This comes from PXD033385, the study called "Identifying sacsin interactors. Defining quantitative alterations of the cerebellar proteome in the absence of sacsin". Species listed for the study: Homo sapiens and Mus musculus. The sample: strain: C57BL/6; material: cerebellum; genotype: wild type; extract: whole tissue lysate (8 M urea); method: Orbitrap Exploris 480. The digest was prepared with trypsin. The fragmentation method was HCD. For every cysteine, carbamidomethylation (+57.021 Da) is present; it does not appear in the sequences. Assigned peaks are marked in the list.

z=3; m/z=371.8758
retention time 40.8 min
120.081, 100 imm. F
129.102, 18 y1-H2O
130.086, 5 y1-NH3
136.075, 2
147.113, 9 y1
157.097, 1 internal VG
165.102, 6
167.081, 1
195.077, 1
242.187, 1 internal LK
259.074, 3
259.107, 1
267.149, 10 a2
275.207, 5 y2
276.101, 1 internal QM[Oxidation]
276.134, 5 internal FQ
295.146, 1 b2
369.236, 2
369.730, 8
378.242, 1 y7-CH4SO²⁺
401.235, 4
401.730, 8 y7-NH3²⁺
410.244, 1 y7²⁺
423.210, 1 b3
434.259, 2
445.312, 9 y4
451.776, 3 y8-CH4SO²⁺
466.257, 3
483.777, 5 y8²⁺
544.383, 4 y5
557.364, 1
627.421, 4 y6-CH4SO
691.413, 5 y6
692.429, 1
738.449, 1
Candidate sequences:
  FFQM[Oxidation]VGLKK: confident, 99%
Molecular formula: C53H84N12O12S; Monoisotopic mass: 1112.6052 Da; Precursor mass error: +0.3 ppm; Precursor neutral mass: 1112.606 Da; Stretches of unproven order: G6-L7